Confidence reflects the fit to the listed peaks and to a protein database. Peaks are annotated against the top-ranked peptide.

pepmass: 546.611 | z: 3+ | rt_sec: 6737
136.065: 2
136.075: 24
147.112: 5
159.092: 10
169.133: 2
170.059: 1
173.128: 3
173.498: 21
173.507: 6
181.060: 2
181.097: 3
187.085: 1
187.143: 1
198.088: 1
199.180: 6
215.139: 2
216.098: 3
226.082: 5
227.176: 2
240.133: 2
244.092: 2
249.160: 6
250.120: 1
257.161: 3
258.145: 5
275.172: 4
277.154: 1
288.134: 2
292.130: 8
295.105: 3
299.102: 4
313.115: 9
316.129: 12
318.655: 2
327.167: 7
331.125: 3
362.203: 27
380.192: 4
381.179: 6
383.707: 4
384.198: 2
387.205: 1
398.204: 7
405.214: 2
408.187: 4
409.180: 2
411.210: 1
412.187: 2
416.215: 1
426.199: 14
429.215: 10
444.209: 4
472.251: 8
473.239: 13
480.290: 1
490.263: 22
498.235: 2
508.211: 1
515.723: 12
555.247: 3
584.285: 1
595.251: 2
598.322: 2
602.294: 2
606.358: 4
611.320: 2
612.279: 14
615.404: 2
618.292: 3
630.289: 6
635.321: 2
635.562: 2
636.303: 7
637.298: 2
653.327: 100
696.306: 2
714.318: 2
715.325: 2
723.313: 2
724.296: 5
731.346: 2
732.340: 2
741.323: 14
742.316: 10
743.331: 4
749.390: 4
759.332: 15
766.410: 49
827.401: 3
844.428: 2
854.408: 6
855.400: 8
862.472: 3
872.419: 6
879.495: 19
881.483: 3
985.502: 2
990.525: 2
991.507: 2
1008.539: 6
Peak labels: {"147.112": "y1", "275.172": "y2", "362.203": "y3", "490.263": "y4", "653.327": "y5", "327.167": "y5^2+", "766.410": "y6", "383.707": "y6^2+", "879.495": "y7", "1008.539": "y8", "244.092": "b2", "331.125": "b3", "444.209": "b4", "630.289": "b5", "759.332": "b6", "872.419": "b7", "985.502": "b8", "257.161": "y2-18", "258.145": "y2-17", "472.251": "y4-18", "473.239": "y4-17", "635.321": "y5-18", "636.303": "y5-17", "318.655": "y5-17^2+", "749.390": "y6-17", "862.472": "y7-17", "990.525": "y8-18", "991.507": "y8-17", "226.082": "b2-18", "313.115": "b3-18", "426.199": "b4-18", "612.279": "b5-18", "741.323": "b6-18", "854.408": "b7-18", "216.098": "a2", "416.215": "a4", "602.294": "a5", "199.180": "internal LL-28", "227.176": "internal LL", "249.160": "internal LY-28", "277.154": "internal LY", "288.134": "internal WE-28", "292.130": "internal YQ", "316.129": "internal WE", "387.205": "internal SIW", "405.214": "internal LYQ", "429.215": "internal IWE", "136.075": "Y immonium", "159.092": "W immonium"}
Proposed peptide: ENSIWELLYQSQK [almost certain, 99%]
Calculated monoisotopic mass: 1636.8097 Da
Bond coverage: 11 of 12
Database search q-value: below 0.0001

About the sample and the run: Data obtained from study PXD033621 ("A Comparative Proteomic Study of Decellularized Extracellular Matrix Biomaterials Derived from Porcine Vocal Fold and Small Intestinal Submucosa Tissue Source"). The sample was sourced from Sus scrofa. Recorded for this sample: material: vocal fold; treatment: native (not decellularized). Proteins were cut into peptides with trypsin. The spectra were recorded on Orbitrap Fusion.